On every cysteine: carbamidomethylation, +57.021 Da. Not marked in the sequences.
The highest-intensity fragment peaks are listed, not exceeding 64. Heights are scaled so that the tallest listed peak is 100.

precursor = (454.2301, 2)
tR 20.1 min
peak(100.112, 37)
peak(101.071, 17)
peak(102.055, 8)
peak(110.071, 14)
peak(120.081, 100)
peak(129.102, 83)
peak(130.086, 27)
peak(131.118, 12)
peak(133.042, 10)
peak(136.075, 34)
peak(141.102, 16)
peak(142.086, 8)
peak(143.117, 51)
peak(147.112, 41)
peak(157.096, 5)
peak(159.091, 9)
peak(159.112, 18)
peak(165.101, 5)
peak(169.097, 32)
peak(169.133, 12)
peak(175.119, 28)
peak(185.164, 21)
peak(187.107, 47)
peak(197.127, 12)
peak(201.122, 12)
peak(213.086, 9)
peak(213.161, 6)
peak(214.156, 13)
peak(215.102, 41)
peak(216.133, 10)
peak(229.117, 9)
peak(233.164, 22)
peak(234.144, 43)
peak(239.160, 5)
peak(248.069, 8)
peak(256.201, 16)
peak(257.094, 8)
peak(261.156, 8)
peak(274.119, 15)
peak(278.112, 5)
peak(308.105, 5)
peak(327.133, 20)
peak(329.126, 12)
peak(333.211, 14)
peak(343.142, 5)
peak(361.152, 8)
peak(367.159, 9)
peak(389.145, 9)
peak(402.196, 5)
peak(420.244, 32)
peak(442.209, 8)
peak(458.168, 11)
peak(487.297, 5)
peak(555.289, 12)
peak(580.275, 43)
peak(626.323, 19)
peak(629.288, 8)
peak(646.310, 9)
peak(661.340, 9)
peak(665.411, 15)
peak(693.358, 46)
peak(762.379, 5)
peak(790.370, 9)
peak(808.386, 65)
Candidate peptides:
* VDLCSVSK, 99%
Modified residues: only the fixed ones
Chemical formula: C37H66N10O14S
Theoretical neutral mass: 906.4481 Da
Intensity explained: 42%
Residues the ladder does not order: none
Matched peaks: 147.112 (y1), 234.144 (y2), 333.211 (y3), 420.244 (y4), 580.275 (y5), 693.358 (y6), 808.386 (y7), 215.102 (b2), 129.102 (y1-H2O), 130.086 (y1-NH3), 216.133 (y2-H2O), 790.370 (y7-H2O), 187.107 (a2), 343.142 (LCS-H2O internal), 361.152 (LCS internal), 389.145 (DLC internal), 133.042 (imm. C(cam))

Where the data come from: Sample species: Homo sapiens. Sample conditions: run type: fraction series; strain: MHCC97H; material: cells; health: hepatocellular carcinoma; method: Q Exactive, data-dependent LC-MS/MS. The peptide ions were fragmented by HCD.